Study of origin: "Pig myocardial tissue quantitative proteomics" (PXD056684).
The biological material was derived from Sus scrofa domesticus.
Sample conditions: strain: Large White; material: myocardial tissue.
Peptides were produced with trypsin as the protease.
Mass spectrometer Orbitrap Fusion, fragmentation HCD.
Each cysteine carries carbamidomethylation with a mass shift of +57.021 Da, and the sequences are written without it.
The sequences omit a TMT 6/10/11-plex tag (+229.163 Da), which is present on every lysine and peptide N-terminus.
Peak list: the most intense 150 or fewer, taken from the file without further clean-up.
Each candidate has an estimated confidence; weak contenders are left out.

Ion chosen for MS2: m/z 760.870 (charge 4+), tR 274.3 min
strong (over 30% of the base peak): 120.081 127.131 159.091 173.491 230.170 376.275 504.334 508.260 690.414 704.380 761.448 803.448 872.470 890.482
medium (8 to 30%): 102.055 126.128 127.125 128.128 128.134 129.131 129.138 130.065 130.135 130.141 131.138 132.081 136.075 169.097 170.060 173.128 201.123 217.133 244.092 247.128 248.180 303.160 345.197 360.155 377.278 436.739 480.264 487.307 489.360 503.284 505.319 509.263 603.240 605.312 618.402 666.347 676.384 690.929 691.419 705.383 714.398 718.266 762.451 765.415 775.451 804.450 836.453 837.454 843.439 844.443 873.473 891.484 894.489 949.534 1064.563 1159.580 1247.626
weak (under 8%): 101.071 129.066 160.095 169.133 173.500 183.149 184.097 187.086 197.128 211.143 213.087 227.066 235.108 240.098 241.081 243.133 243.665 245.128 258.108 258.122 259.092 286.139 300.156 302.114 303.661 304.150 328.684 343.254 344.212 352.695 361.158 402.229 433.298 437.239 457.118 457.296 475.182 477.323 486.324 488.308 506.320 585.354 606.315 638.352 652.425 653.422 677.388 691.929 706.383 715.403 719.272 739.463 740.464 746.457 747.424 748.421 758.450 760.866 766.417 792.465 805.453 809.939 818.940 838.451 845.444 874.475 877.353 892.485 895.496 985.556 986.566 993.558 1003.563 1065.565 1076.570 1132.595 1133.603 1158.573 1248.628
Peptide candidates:
1. DYPVVSIEDPFDQDDWEAWQK | very likely, 95%
PTMs: only the fixed ones | Elemental formula: C134[13C]8H200N28[15N]2O44 | Calculated mass: 3039.4544 Da | Bonds covered: 12 of 20 | Protein: phosphopyruvate hydratase (ENO1, A0A0B8RSY9) | Location: 286-306 | Protein's organism: Sus scrofa | Precursor neutral mass: 3039.451 Da
Identified fragments:
- 376.275: y1
- 704.380: b4
- 504.334: y2
- 159.091: immonium W
- 508.260: b2
- 230.170: tag ion
- 890.482: b6
- 690.414: y3
- 872.470: b6-H2O
- 120.081: immonium F
- 803.448: b5
- 127.131: reporter
- 705.383: b4 isotope
- 487.307: y2-NH3
- 129.131: reporter
- 128.134: reporter
- 128.128: reporter
- 173.128: internal SI-CO
- 360.155: internal DPF
- 130.135: reporter
- 129.138: reporter
- 718.266: internal PFDQDD
- 345.197: b1
- 873.473: b6-H2O isotope
- 126.128: reporter
- 131.138: reporter
- 691.419: y3 isotope
- 377.278: y1 isotope
- 127.125: reporter
- 804.450: b5 isotope
- 136.075: immonium Y
- 676.384: a4
- 201.123: internal SI
- 891.484: b6 isotope
- 217.133: internal PF-CO
- 244.092: internal DQ
- 1247.626: b9
- 603.240: internal PFDQD
- 605.312: b3
- 509.263: b2 isotope
- 130.141: reporter
- 102.055: immonium E
- 480.264: a2
- 775.451: a5
- 1248.628: b9 isotope
- 488.308: y2-NH3 isotope
- 486.324: y2-H2O
- 245.128: internal PF
- 677.388: a4 isotope
- 169.133: internal PV-CO
- 160.095: immonium W isotope
- 197.128: internal PV
- 1076.570: y6
- 760.866: precursor++++
- 213.087: internal DP
- 258.122: internal AW
- 475.182: internal DPFD
- 892.485: b6 2nd isotope
- 606.315: b3 isotope
- 874.475: b6-H2O 2nd isotope
- 706.383: b4 2nd isotope
- 805.453: b5 2nd isotope
- 243.133: internal IE
- 101.071: immonium Q
- 1003.563: b7
- 985.556: b7-H2O
- 986.566: b7-H2O isotope
- 361.158: internal DPF isotope
- 719.272: internal PFDQDD isotope
- 302.114: internal DW